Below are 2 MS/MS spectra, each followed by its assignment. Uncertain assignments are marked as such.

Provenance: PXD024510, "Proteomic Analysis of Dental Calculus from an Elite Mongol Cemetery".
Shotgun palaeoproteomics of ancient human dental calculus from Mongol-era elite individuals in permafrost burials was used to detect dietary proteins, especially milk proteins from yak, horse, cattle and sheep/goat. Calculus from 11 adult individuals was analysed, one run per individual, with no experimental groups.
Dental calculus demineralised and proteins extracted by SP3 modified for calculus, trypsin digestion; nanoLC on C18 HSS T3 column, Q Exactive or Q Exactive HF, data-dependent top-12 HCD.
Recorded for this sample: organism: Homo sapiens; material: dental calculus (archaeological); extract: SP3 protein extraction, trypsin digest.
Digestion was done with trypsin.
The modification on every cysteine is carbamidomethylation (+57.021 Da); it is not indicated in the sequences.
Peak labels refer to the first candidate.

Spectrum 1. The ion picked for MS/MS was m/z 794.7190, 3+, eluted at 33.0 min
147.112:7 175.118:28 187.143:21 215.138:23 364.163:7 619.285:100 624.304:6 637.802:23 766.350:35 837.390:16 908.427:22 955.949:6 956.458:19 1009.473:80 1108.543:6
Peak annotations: y1 (147.112) | y3 (364.163) | y6 (619.285) | y7 (766.350) | y8 (837.390) | y9 (908.427) | y10 (1009.473) | y11 (1108.543) | y18++ (955.949) | b2 (215.138) | b11++ (637.802) | b9-H2O (956.458) | a2 (187.143)
Possible identities:
* LTQESTGKQ[Deamidated]YHVTAAFPSACGK (0.70)
* LTQ[Deamidated]ESTGKQYHVTAAFPSACGK (0.20)

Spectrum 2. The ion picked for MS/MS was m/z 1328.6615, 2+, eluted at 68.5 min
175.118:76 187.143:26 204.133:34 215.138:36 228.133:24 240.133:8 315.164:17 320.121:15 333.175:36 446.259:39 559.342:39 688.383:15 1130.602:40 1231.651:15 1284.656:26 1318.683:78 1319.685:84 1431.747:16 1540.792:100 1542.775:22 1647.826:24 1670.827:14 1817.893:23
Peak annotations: y2 (204.133) | y3 (333.175) | y4 (446.259) | y5 (559.342) | y6 (688.383) | y12 (1130.602) | y13 (1231.651) | y14 (1318.683) | y15 (1431.747) | b2 (215.138) | y3-H2O (315.164) | a2 (187.143) | internal GFD (320.121) | y14 isotope (1319.685)
Possible identities:
* TLGFDESTFSHISTGGGASLELLEGK picked at isotope +3 (0.90)